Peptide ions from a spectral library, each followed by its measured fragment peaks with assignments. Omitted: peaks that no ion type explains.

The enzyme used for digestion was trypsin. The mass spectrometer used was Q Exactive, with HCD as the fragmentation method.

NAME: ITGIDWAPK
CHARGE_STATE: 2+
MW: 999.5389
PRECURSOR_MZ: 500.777
mass/charge, abundance, label
129.1024, 5222, y1-18
130.0867, 3436, y1-17
147.1130, 5201, y1
159.0914, 4901, immonium W
187.1444, 6957, a2
197.1283, 3450, b2-18
215.1397, 4046, b2
244.1659, 9999, y2
356.1935, 2447, y6-18^2+
786.4153, 8287, y7
887.4628, 7758, y8
Reliability: 99%

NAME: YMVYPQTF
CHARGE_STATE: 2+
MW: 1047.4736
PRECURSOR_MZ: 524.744
mass/charge, abundance, label
101.0715, 1516, immonium Q
120.0812, 9999, immonium F
136.0760, 6474, immonium Y
166.0865, 5327, y1
198.1242, 768, internal PQ-28
226.1190, 4826, internal PQ
249.1243, 476, y2-18
263.1394, 473, internal VY
295.1113, 6601, b2
309.1559, 782, internal PQT-18
327.1665, 1647, internal PQT
394.1801, 3803, b3
474.2337, 2250, y4-18
492.2441, 1265, y4
557.2444, 902, b4
Reliability: 98%

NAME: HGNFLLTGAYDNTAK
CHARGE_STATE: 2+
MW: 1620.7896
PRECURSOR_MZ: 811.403
mass/charge, abundance, label
110.0718, 9999, immonium H
120.0808, 1974, immonium F
129.1026, 3067, y1-18
130.0861, 1787, y1-17
147.1130, 4469, y1
195.0882, 9036, b2
218.1498, 2550, y2
291.1198, 2286, b3-18
309.1312, 3321, b3
428.2056, 2213, a4
433.2433, 3192, y4
456.1985, 3435, b4
541.2849, 1891, a5
548.2650, 2094, y5
569.2831, 5652, b5
682.3759, 3973, b6
711.3242, 1873, y6
783.4098, 3554, b7
802.4003, 2696, precursor-18^2+
802.8970, 4677, precursor-17^2+
839.3907, 3452, y8
940.4393, 5085, y9
1053.5234, 6026, y10
1166.6047, 2531, y11
1313.6653, 1962, y12
1427.7000, 2125, y13
1484.7225, 2049, y14
1485.7345, 2574, y14 isotope
Reliability: 99%

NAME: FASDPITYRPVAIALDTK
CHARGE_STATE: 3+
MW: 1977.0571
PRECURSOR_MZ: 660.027
mass/charge, abundance, label
120.0812, 9999, immonium F
129.1024, 798, y1-18
130.0866, 340, y1-17
147.1131, 727, y1
191.1181, 5302, a2
219.1130, 3681, b2
230.1497, 445, y2-18
248.1609, 3127, y2
306.1461, 446, b3
363.1876, 733, y3
403.1626, 426, b4-18
421.1714, 526, b4
476.2715, 347, y4
547.3095, 545, y5
674.3882, 709, y12^2+
731.4286, 616, y7
770.4445, 385, y14-18^2+
770.9511, 479, y14-18^2+ isotope
779.4545, 7411, y14^2+
836.9651, 683, y15^2+
871.4767, 289, y16-18^2+
880.4840, 3742, y16^2+
916.0004, 1350, y17^2+
927.5531, 328, y9
Reliability: 99%